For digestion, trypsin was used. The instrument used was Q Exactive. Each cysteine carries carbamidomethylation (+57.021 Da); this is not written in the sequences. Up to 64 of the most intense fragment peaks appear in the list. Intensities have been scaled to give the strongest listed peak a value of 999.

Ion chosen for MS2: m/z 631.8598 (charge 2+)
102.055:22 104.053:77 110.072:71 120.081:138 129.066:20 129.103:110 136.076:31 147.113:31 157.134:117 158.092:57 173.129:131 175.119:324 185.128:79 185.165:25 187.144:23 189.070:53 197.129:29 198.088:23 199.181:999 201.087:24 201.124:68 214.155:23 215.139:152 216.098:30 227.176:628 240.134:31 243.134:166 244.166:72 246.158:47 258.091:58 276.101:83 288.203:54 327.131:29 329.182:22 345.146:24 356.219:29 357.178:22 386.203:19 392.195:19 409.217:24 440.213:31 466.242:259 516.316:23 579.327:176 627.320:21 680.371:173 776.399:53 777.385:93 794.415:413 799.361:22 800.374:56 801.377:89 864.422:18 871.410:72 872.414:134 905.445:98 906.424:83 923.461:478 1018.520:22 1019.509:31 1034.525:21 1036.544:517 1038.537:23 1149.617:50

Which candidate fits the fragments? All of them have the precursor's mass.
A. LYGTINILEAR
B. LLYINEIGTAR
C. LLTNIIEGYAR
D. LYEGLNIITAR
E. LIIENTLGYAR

Candidate E.

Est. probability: 99%
Peak identities:
102.055 immonium E
136.076 immonium Y
158.092 y1-NH3+
175.119 y1+
187.144 internal TL-CO
197.129 internal TL-H2O
198.088 internal NT-H2O
199.181 a2+
215.139 internal TL
216.098 internal NT
227.176 b2+
243.134 internal IE
246.158 y2+
329.182 internal NTL
356.219 internal IIE
357.178 internal IEN
386.203 internal NTLG
392.195 y3-NH3+
409.217 y3+
466.242 y4+
579.327 y5+
680.371 y6+
776.399 y7-H2O+
777.385 y7-NH3+
794.415 y7+
905.445 y8-H2O+
906.424 y8-NH3+
923.461 y8+
1019.509 y9-NH3+
1036.544 y9+
1149.617 y10+